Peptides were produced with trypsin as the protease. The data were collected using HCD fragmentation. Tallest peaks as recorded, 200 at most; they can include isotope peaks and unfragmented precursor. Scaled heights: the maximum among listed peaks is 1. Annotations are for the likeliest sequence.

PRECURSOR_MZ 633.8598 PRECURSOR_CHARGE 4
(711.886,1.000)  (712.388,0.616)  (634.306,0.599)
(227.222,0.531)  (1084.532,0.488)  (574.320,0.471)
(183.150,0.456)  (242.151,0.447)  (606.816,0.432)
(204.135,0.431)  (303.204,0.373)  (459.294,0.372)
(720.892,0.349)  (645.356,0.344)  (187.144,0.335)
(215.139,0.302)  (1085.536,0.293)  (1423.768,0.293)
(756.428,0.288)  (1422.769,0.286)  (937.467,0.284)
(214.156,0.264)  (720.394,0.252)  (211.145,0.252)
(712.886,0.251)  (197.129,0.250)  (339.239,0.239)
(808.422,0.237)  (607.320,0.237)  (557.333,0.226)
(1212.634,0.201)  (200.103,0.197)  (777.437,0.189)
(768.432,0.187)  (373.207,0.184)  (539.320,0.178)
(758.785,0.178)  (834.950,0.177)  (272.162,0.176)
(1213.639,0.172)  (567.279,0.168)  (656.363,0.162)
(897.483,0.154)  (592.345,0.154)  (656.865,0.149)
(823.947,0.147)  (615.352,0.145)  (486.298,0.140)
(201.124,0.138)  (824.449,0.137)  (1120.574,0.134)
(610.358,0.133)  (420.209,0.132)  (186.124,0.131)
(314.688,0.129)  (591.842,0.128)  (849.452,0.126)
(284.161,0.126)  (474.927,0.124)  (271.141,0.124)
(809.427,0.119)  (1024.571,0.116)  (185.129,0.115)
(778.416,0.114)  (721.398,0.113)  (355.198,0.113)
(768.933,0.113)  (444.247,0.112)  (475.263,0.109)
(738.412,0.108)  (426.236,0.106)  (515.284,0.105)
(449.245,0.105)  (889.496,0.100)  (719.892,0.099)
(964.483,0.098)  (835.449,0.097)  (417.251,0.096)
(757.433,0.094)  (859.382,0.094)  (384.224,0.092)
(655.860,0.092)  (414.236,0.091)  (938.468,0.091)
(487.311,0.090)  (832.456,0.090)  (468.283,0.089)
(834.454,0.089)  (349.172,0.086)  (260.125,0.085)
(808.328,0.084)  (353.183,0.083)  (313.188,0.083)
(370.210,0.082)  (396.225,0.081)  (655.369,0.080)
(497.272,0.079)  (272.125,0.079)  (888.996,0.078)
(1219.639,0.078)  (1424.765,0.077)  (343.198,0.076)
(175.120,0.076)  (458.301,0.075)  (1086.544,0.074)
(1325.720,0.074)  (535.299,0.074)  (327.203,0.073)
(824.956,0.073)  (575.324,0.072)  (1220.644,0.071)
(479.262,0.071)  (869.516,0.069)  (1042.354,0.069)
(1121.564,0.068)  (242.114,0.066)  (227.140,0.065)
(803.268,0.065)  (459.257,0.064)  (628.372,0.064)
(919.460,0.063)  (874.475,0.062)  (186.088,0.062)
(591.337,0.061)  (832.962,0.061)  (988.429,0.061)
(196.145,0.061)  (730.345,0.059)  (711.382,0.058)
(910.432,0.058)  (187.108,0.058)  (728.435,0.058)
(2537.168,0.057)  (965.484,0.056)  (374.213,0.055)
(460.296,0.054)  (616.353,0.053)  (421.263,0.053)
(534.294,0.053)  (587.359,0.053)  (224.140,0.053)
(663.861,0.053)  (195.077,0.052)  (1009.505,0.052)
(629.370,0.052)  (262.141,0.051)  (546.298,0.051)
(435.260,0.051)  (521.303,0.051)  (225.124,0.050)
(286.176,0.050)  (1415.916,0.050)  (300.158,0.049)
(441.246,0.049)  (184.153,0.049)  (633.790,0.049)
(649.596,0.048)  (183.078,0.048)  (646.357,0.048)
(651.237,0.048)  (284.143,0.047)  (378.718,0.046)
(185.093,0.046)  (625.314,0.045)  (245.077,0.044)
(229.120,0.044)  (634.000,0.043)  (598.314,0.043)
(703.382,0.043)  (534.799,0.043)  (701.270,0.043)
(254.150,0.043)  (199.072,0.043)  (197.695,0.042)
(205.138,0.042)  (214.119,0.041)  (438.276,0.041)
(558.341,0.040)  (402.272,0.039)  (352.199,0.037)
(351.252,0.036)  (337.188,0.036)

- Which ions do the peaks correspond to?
  204.135  y2 +GK
303.204  y3 +V
402.272  y4 +V
459.294  y5 +G
574.320  y6 +N(deam)
645.356  y7 +A
808.422  y8 +Y
937.467  y9 +E
1084.532  y10 +F
1212.634  y11 +K
606.816  y11(2+)
1325.720  y12 +I
1422.769  y13 +P
711.886  y13(2+)
474.927  y13(3+)
768.432  y14(2+) +I
832.456  y15(2+) +Q
888.996  y16(2+) +L
215.139  b2 +LT
373.207  b4 +SA
486.298  b5 +L
557.333  b6 +A
628.372  b7 +A
756.428  b8 +Q
869.516  b9 +L
186.124  y2-H2O
187.108  y2-NH3
286.176  y3-NH3
919.460  y9-H2O
598.314  y11-NH3(2+)
703.382  y13-NH3(2+)
823.947  y15-NH3(2+)
197.129  b2-H2O
284.161  b3-H2O
355.198  b4-H2O
468.283  b5-H2O
539.320  b6-H2O
610.358  b7-H2O
738.412  b8-H2O
187.144  a2
458.301  a5
728.435  a8
183.150  internal IP-CO
185.129  internal AL
200.103  internal AQ
211.145  internal IP
214.156  internal QL-CO
242.114  internal TSA-H2O
242.151  internal QL
254.150  internal SAL-H2O
260.125  internal TSA
271.141  internal AAQ
272.125  internal N(deam)GV
272.162  internal SAL
313.188  internal AQL
327.203  internal ALAA
339.239  internal PIK
343.198  internal SALA
370.210  internal QLQ
384.224  internal LAAQ
441.246  internal AQLQ
615.352  internal PIKFE
778.416  internal PIKFEY
184.153  internal IP-CO iso1
205.138  y2 iso1
374.213  b4 iso1
460.296  y5 iso1
475.263  y13(3+) iso1
558.341  b6 iso1
575.324  y6 iso1
607.320  y11(2+) iso1
616.353  internal PIKFE iso1
629.370  b7 iso1
646.357  y7 iso1
712.388  y13(2+) iso1
712.886  y13(2+) iso2
757.433  b8 iso1
768.933  y14(2+) iso1
809.427  y8 iso1
824.449  y15-NH3(2+) iso1
824.956  y15-NH3(2+) iso2
832.962  y15(2+) iso1
889.496  y16(2+) iso1
938.468  y9 iso1
1085.536  y10 iso1
1086.544  y10 iso2
1213.639  y11 iso1
1423.768  y13 iso1
1424.765  y13 iso2

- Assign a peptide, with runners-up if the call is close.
  LTSALAAQLQIPIKFEYAN(deam)GVVGK, 99%

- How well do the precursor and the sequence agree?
  The calculated m/z comes out at 633.8573, for an error of +4.0 ppm.

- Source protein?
  Vitellogenin 6 precursor (vtg6, A0A8M1NG90), residues 106 to 129; it is shared, with other genes numbering 5.